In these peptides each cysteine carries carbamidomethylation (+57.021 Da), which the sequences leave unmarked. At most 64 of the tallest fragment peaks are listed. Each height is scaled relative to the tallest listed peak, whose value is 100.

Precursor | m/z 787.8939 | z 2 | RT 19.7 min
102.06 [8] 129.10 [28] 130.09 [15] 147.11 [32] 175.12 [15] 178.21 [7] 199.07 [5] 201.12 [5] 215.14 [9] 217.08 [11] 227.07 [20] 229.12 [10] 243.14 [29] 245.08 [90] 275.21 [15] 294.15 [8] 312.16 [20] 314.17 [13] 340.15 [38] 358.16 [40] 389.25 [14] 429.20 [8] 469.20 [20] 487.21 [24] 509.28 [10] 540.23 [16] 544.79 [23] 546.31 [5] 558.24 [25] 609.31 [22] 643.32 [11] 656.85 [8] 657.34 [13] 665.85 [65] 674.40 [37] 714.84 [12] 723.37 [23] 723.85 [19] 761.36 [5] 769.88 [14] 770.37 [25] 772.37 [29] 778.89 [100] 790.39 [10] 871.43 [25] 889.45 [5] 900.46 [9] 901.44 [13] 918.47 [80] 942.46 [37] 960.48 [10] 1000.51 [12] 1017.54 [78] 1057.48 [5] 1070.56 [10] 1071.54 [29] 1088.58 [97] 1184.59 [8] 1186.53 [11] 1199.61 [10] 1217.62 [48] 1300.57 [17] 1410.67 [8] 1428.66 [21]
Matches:
1. EDLEAVEDRENKK (0.99)
Modifications: none; Monoisotopic mass: 1573.7584 Da; Precursor mass error: +9.4 ppm; Matched intensity: 79%; Bonds covered: 11 of 12; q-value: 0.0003; Residues the ladder does not order: E7-D8
Identified fragments: y1 (147.11) | y2 (275.21) | y3 (389.25) | y5 (674.40) | y7 (918.47) | y8 (1017.54) | y9 (1088.58) | y9²⁺ (544.79) | y10 (1217.62) | y10²⁺ (609.31) | y11²⁺ (665.85) | y12²⁺ (723.37) | b2 (245.08) | b3 (358.16) | b4 (487.21) | b5 (558.24) | b9 (1057.48) | b10 (1186.53) | b11 (1300.57) | b12 (1428.66) | b12²⁺ (714.84) | y1-H2O (129.10) | y1-NH3 (130.09) | y7-H2O (900.46) | y7-NH3 (901.44) | y8-NH3 (1000.51) | y9-H2O (1070.56) | y10-H2O (1199.61) | y11-H2O²⁺ (656.85) | y11-NH3²⁺ (657.34) | b2-H2O (227.07) | b3-H2O (340.15) | b4-H2O (469.20) | b5-H2O (540.23) | a1 (102.06) | a2 (217.08) | prec-H2O²⁺ (778.89) | internal-DL-CO (201.12) | internal-LE-CO (215.14) | internal-DL (229.12) | internal-LE (243.14) | internal-LEA (314.17) | internal-DLEA (429.20)

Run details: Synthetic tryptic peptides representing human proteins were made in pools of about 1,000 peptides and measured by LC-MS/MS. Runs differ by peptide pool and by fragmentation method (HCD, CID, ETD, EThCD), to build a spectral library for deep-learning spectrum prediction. Conditions of this sample: run type: standard; material: synthetic tryptic peptide pool. MS instrument: Orbitrap Fusion ETD | fragmentation: HCD. The peptides are synthetic standards.